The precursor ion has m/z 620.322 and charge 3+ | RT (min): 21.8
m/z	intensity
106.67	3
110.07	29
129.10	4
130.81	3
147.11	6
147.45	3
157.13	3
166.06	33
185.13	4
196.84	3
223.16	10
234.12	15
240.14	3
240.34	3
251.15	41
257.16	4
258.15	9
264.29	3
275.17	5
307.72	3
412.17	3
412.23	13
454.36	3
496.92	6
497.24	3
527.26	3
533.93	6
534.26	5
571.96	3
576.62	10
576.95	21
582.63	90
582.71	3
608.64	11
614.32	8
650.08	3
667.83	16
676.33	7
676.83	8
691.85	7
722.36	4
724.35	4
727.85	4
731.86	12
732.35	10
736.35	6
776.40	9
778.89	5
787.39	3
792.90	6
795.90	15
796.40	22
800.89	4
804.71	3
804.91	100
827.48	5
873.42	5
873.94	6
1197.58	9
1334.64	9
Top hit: IHGGILNIRDNEDHQK
Confidence: high
Other possibilities: -
PTMs: none
Theoretical neutral mass: 1857.9446 Da
Backbone bonds with an ion: 7 of 15
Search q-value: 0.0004
Observed mass: 1857.944 Da
Ion assignments: 110.07: immonium H; 129.10: y1-H2O; 147.11: y1; 223.16: a2; 251.15: b2; 257.16: y2-H2O; 258.15: y2-NH3; 275.17: y2; 412.23: y3; 527.26: y4; 582.63: y15(3+); 614.32: parent-H2O(3+); 776.40: y13(2+); 792.90: b14(2+); 795.90: y14-H2O(2+); 796.40: y14-NH3(2+); 804.91: y14(2+); 873.42: y15(2+)

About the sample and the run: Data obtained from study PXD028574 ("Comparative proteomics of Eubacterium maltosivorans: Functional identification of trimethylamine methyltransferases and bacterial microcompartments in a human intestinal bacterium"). The material is from Eubacterium maltosivorans. The sample: material: cells; medium: basal medium with 2.5 g/L peptone and 2.5 g/L yeast extract; time: late exponential phase. Digestion protease: trypsin. Which instrument and fragmentation? Orbitrap Exploris 480 and HCD.